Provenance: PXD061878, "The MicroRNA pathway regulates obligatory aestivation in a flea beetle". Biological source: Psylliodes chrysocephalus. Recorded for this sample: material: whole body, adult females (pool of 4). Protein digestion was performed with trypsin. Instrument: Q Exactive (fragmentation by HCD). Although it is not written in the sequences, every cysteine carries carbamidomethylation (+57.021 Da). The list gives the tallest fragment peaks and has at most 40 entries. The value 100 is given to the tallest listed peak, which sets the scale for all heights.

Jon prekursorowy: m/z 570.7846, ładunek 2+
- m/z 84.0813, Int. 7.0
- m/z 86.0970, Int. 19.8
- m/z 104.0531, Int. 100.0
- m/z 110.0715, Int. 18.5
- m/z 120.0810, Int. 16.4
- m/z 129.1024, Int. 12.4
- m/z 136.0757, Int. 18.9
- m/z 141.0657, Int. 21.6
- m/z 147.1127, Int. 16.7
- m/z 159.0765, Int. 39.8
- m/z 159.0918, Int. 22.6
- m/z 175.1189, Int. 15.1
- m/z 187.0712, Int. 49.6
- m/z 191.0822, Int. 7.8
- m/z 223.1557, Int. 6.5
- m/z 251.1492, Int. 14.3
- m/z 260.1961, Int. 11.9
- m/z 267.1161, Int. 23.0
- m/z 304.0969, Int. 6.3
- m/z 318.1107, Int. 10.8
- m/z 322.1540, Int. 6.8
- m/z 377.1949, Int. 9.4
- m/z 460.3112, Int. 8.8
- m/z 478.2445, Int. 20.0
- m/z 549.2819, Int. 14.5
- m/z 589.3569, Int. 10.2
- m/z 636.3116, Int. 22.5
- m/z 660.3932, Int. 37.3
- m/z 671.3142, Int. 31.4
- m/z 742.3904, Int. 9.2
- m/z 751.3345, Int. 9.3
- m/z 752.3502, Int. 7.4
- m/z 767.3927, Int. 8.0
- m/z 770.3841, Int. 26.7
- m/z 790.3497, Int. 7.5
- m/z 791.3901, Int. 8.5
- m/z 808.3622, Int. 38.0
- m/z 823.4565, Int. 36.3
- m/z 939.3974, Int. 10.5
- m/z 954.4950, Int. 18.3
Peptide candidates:
  GEMYAESILK: 0.99
Molecular formula: C50H81N11O17S
Monoisotopic mass: 1139.5533 Da
Precursor mass error: +1.2 ppm
Matched intensity: 51%
Bonds covered: 7 of 9
From protein: Glucosylceramidase (PSYICH_LOCUS5374, A0A9P0CJM0)
Protein positions: 378-387
Observed mass: 1139.555 Da
Order not fixed by the main ion series: G1-E2, S7-I8
Peaks accounted for: 147.11 y1 +K | 260.20 y2 +L | 460.31 y4 +SI | 589.36 y5 +E | 660.39 y6 +A | 823.46 y7 +Y | 954.50 y8 +M | 187.07 b2 +GE | 318.11 b3 +M | 129.10 y1-H2O | 159.08 a2 | 84.08 K-NH3 immonium | 86.10 L/I immonium | 104.05 M immonium | 136.08 Y immonium